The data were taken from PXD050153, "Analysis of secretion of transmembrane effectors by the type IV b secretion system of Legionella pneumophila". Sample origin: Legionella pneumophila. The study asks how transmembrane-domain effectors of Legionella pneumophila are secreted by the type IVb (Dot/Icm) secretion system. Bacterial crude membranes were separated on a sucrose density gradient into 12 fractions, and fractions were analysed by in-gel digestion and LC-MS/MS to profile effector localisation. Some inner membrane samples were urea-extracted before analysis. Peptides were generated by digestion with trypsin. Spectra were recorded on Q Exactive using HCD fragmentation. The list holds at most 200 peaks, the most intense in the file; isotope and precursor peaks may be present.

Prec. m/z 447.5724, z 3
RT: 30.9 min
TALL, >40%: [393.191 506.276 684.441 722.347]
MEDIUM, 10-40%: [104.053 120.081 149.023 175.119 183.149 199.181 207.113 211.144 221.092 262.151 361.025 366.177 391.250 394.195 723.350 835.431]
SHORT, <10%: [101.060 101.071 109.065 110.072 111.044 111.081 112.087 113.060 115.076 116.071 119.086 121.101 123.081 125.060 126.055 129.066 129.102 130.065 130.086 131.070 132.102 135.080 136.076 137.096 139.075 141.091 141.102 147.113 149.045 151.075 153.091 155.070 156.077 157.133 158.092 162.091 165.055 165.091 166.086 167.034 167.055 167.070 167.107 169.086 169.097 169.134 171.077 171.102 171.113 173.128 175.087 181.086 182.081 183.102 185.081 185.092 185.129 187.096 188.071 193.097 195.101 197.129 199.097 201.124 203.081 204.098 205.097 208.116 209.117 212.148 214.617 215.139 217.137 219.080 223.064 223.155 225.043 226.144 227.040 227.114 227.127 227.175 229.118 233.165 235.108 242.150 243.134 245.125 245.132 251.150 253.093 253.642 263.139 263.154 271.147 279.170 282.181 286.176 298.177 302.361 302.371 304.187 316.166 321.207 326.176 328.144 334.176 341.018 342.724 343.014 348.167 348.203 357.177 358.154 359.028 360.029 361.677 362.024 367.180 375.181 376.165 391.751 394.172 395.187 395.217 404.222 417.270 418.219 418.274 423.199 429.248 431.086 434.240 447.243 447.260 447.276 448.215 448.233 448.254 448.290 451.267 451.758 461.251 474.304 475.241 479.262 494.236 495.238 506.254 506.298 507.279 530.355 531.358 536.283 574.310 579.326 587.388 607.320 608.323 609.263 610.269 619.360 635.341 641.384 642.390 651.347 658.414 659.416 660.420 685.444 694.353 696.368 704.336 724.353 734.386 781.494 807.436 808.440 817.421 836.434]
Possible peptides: {"LDHLGADLIMSR": 0.99}
Chemical formula: C57H97N17O18S
Explained intensity: 46%
Protein: Succinate dehydrogenase flavoprotein subunit (sdhA, A0AAN5KTJ4)
Protein positions: 315-326
Protein's organism: Legionella pneumophila
Precursor neutral mass: 1339.695 Da
Residues whose order the peaks leave open: L1-D2
Peak assignments: 175.119 y1, 262.151 y2, 393.191 y3, 506.276 y4, 253.642 y4^2+, 619.360 y5, 734.386 y6, 229.118 b2, 366.177 b3, 479.262 b4, 536.283 b5, 607.320 b6, 722.347 b7, 361.677 b7^2+, 835.431 b8, 418.219 b8^2+, 158.092 y1-NH3, 245.125 y2-NH3, 375.181 y3-H2O, 376.165 y3-NH3, 245.132 y4-NH3^2+, 348.167 b3-H2O, 461.251 b4-H2O, 704.336 b7-H2O, 817.421 b8-H2O, 201.124 a2, 451.267 a4, 579.326 a6, 694.353 a7, 807.436 a8, 101.071 int. GA-CO, 129.066 int. GA, 171.113 int. LG, 199.181 int. LI-CO, 219.080 int. MS, 223.155 int. HL-CO, 227.175 int. LI, 242.150 int. LGA, 251.150 int. HL, 253.093 int. DH, 357.177 int. LGAD, 423.199 int. DHLG, 104.053 imm(M), 110.072 imm(H), 112.087 imm(R-NH3), 263.154 y2 13C, 367.180 b3 13C, 394.195 y3 13C, 507.279 y4 13C, 608.323 b6 13C, 723.350 b7 13C, 724.353 b7 13C2, 808.440 a8 13C, 836.434 b8 13C